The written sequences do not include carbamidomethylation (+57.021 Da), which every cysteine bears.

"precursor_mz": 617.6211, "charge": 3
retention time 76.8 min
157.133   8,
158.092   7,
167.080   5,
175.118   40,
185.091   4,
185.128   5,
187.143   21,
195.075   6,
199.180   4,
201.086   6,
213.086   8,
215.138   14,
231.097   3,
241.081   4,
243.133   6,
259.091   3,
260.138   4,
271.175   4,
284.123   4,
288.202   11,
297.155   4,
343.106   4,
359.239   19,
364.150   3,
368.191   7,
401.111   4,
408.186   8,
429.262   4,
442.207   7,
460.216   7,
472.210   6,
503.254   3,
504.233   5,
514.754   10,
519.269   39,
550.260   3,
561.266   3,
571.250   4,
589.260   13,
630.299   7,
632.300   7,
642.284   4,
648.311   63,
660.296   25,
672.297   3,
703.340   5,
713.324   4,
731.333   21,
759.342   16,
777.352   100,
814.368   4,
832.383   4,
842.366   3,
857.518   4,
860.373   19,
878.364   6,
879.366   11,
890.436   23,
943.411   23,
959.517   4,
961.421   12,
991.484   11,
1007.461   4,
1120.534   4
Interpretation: [Gln->pyro-Glu]-QGKYEAAETLEECALR
Match probability: 90%
Chemical formula: C78H123N21O29S; Theoretical neutral mass: 1849.8516 Da; Mass error: -5.5 ppm; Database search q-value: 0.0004
Peak assignments: internal AL-CO at 157.13; y1-NH3 at 158.09; y1 at 175.12; internal AL at 185.13; internal TL-CO at 187.14; internal EA at 201.09; internal ET-H2O at 213.09; internal TL at 215.14; internal ET at 231.10; internal EE-H2O at 241.08; internal LE at 243.13; internal EE at 259.09; y4^2 at 260.14; y2-NH3 at 271.18; y2 at 288.20; b3 at 297.16; y3 at 359.24; internal YEA at 364.15; b4-H2O at 442.21; b4 at 460.22; b9-H2O^2 at 472.21; y4 at 519.27; a5 at 561.27; b5-H2O at 571.25; b5 at 589.26; y5-H2O at 630.30; a6 at 632.30; b6-H2O at 642.28; y5 at 648.31; b6 at 660.30; a7 at 703.34; b7-H2O at 713.32; b7 at 731.33; y6-H2O at 759.34; y6 at 777.35; a8 at 832.38; b8-H2O at 842.37; b8 at 860.37; y7 at 890.44; b9-H2O at 943.41; b9 at 961.42; y8 at 991.48; y9 at 1120.53

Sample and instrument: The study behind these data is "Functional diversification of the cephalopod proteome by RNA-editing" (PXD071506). Species in the dataset: Homo sapiens and Doryteuthis pealeii. Proteins were digested with trypsin. Fragment spectra were generated by HCD and measured on Orbitrap Exploris 480.